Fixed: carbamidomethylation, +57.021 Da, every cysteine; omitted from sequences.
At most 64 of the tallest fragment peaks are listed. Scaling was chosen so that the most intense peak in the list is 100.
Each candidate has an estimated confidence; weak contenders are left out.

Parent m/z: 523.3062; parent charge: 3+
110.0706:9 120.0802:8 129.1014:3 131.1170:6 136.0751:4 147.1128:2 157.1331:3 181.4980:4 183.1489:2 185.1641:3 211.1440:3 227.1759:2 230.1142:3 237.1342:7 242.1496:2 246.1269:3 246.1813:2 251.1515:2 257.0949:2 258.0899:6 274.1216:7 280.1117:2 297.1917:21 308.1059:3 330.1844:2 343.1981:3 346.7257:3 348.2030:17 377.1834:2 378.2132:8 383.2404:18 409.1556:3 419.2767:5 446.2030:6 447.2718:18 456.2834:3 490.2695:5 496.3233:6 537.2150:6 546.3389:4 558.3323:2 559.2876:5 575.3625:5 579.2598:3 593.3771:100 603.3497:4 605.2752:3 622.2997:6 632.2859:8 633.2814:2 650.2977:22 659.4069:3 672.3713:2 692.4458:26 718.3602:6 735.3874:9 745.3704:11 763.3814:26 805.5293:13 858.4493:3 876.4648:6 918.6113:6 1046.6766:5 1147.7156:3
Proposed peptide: LCFTGALLVPLHVK [0.99]
Elemental formula: C74H122N18O17S | Monoisotopic mass: 1566.8956 Da | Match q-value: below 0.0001 | Species: Toxoplasma gondii
Interpreted peaks:
110.0706	imm(H)
120.0802	imm(F)
129.1014	y(1)-H2O
147.1128	y(1)
183.1489	int PL-CO
211.1440	int PL
227.1759	int LL
230.1142	int TGA
237.1342	int HV
242.1496	int GAL
246.1269	a(2)
246.1813	y(2)
251.1515	int LH
274.1216	b(2)
280.1117	int CF-CO
297.1917	y(5) 2+
308.1059	int CF
343.1981	int TGAL
346.7257	y(6) 2+
348.2030	int PLH
377.1834	int FTGA
383.2404	y(3)
409.1556	int CFT
447.2718	int VPLH
496.3233	y(4)
579.2598	b(5)
593.3771	y(5)
622.2997	a(6)
632.2859	b(6)-H2O
650.2977	b(6)
692.4458	y(6)
735.3874	a(7)
745.3704	b(7)-H2O
763.3814	b(7)
805.5293	y(7)
858.4493	b(8)-H2O
876.4648	b(8)
918.6113	y(8)
1046.6766	y(10)
1147.7156	y(11)

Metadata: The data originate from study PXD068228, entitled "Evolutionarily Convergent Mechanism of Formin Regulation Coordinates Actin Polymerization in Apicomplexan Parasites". The sample derives from Toxoplasma gondii ME49. Experimental condition: strain: ME49; extract: in-gel tryptic digest. Peptides were produced with trypsin as the protease. The instrument in this experiment was Orbitrap Eclipse.